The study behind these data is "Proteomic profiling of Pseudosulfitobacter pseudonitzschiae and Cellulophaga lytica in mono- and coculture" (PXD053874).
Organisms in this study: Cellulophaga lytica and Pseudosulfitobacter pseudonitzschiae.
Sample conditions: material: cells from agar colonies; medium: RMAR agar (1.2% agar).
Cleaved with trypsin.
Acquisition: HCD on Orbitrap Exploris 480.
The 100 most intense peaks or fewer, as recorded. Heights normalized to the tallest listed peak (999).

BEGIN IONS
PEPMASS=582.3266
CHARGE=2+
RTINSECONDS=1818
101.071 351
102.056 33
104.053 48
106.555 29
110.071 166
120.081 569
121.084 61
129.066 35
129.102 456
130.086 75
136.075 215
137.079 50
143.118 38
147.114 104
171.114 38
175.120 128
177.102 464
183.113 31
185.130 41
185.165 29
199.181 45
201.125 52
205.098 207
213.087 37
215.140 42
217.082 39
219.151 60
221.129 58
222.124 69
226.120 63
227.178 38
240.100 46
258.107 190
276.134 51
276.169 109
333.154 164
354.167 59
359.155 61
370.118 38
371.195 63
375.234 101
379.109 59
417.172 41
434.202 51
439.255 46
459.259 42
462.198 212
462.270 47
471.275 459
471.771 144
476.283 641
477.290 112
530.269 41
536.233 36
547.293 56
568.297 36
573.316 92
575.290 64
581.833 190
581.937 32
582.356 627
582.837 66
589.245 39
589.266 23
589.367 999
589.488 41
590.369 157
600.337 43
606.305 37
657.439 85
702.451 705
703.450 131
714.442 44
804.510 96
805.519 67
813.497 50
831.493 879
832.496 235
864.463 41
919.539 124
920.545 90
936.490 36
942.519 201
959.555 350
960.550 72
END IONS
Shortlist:
1. GFQEIITVTR (99%)
Share of listed intensity explained: 68%
Protein match: Conserved repeat domain protein (Celly_1319, F0RHA5)
Position in protein: 632-641
Stretches of unproven order: G1-F2
Peaks accounted for: 101.071: Q immonium; 102.056: E immonium; 120.081: F immonium; 121.084: F immonium iso1; 175.120: y1; 177.102: a2; 183.113: internal TV-H2O; 199.181: internal II-CO; 201.125: internal TV; 205.098: b2; 215.140: internal IT; 227.178: internal II; 240.100: internal QE-H2O; 258.107: internal QE; 276.134: internal FQ; 276.169: y2; 333.154: b3; 371.195: internal QEI; 375.234: y3; 434.202: a4; 459.259: y4-NH3; 462.198: b4; 471.275: y8-H2O^2+; 471.771: y8-NH3^2+; 476.283: y4; 477.290: y4 iso1; 573.316: precursor-H2O^2+; 575.290: b5; 589.367: y5; 590.369: y5 iso1; 702.451: y6; 703.450: y6 iso1; 831.493: y7; 832.496: y7 iso1; 942.519: y8-NH3; 959.555: y8; 960.550: y8 iso1